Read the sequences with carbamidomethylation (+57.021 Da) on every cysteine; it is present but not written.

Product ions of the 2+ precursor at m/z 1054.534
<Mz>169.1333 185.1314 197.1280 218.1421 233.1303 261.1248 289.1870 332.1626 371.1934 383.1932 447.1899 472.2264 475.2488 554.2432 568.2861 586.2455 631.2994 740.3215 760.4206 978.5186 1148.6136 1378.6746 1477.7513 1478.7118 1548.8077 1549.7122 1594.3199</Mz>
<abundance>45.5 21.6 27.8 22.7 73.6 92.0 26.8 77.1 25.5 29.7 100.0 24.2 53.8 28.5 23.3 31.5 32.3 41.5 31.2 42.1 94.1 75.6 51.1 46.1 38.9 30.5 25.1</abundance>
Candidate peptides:
#1 M[Oxidation]LADLAVN[Deamidated]DAVAFTALADAAK (strong)
Modified residues: oxidation on M1 and deamidation on N8
Theoretical neutral mass: 2107.0507 Da
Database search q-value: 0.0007
From protein: Large ribosomal subunit protein bL20 (rplT, P66112)
Position in protein: 94-114
Species: Streptococcus pneumoniae
Residues whose order the peaks leave open: M1-L2, N8-D9, A10-V11, A12-F13, T14-L16, A17-D18, A19-K21
Fragment matches: 289.19 y3, 475.25 y5, 760.42 y8, 978.52 y10, 1148.61 y12, 1378.67 y14, 1477.75 y15, 1548.81 y16, 261.12 b2, 332.16 b3, 447.19 b4, 631.30 b6, 197.13 b2-CH4SO, 383.19 b4-CH4SO, 233.13 a2, 371.19 int ADLA

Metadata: Sample: Streptococcus pneumoniae TIGR4. Recorded for this sample: strain: TIGR4; material: purified 70S ribosome; extract: in-gel trypsin digest, three gel slices. Cleavage enzyme: trypsin. The instrument was Q Exactive HF.